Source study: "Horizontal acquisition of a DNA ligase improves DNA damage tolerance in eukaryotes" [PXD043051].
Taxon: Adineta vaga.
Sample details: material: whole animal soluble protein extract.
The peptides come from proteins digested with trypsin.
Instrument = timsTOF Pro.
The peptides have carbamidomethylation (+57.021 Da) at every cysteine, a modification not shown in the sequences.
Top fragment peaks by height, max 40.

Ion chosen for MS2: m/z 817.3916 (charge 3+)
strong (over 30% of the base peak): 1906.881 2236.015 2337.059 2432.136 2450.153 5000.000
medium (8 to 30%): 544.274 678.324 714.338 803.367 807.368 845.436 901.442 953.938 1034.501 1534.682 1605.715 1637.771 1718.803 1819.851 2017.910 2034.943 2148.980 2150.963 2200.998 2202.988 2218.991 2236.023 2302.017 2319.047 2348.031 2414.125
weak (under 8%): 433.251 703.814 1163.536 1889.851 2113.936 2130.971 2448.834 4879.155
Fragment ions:
678.324,y5
807.368,y6
1034.501,y8
1163.536,y9
703.814,y11^2+
1534.682,y12
1605.715,y13
803.367,y13^2+
1718.803,y14
1819.851,y15
1906.881,y16
953.938,y16^2+
2034.943,y17
2148.980,y18
2236.015,y19
2337.059,y20
544.274,b5
845.436,b8
1889.851,y16-17
2017.910,y17-17
2130.971,y18-18
2218.991,y19-17
2319.047,y20-18
714.338,b7-18
2450.153,prec
Interpretation: LTSNQSTLAQENENLEEDMRK (prob. 0.99)
PTMs: none
Molecular formula: C98H164N30O41S
Explained intensity: 72%
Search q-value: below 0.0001